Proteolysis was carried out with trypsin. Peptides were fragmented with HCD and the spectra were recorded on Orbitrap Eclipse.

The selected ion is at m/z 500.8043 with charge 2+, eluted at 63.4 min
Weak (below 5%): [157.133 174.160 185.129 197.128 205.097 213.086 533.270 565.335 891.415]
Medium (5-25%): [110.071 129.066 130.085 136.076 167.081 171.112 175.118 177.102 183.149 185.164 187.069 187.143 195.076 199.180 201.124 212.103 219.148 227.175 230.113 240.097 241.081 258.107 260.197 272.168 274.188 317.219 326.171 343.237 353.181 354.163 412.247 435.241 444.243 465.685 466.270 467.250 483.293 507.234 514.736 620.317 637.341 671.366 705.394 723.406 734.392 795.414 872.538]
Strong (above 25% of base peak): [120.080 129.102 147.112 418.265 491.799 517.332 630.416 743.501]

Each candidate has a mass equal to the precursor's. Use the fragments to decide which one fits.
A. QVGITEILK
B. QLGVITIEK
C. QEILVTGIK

QEILVTGIK, candidate C. The b and y ion matches total 3 for A, 2 for B and 9 for C.

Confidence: secure
Assigned peaks: 129.102 -> y1-H2O; 130.085 -> y1-NH3; 147.112 -> y1; 171.112 -> internal GI; 199.180 -> internal IL-CO; 201.124 -> y4-NH3++; 227.175 -> internal IL; 230.113 -> a2; 240.097 -> b2-H2O; 241.081 -> b2-NH3; 258.107 -> b2; 260.197 -> y2; 317.219 -> y3; 353.181 -> b3-H2O; 354.163 -> b3-NH3; 418.265 -> y4; 466.270 -> b4-H2O; 467.250 -> b4-NH3; 491.799 -> p-H2O++; 517.332 -> y5; 565.335 -> b5-H2O; 630.416 -> y6; 723.406 -> b7-H2O; 743.501 -> y7; 872.538 -> y8